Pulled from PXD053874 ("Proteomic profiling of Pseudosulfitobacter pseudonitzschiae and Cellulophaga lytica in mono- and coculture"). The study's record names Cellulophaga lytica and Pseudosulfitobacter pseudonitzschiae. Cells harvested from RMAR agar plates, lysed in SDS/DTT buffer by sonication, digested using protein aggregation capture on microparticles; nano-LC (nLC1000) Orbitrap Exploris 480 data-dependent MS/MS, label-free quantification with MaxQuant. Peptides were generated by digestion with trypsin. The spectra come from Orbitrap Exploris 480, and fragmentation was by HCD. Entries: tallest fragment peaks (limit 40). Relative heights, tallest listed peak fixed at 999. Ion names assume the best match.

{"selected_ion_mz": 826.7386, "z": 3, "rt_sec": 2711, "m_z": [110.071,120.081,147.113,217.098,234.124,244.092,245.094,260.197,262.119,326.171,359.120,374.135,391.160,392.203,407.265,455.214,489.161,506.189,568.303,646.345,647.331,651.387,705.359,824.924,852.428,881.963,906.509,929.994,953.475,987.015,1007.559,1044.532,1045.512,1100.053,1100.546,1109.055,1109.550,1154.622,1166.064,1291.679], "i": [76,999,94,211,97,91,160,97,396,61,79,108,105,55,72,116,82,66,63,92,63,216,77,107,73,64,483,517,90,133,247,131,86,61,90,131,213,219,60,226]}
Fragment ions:
120.081,imm(F)
929.994,y16++
906.509,y8
262.119,b2
1007.559,y9
1291.679,y11
1154.622,y10
651.387,y5
1109.550,y19++ isotope
245.094,b2-NH3
987.015,y17++
1044.532,y18++
1109.055,y19++
455.214,int. PIDE
374.135,b3-NH3
824.924,y14++
391.160,b3
234.124,a2
260.197,y2
147.113,y1
646.345,y11++
244.092,int. NE
1100.546,y19-NH3++
489.161,b4-NH3
359.120,int. NED
705.359,int. PIDEIH
110.071,imm(H)
407.265,y3
506.189,b4
326.171,int. PID
1100.053,y19-H2O++
1166.064,y20++
Proposed peptide: FNEDNPIDEIHFTPGTPFFLK - 99%
PTMs: none; Elemental formula: C117H164N26O34; Precursor error: +1.5 ppm; Bond coverage: 14 of 20; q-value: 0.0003; From protein: TonB-dependent receptor (Celly_3126, F0RDY8); Position in protein: 716-736; Organism: Cellulophaga lytica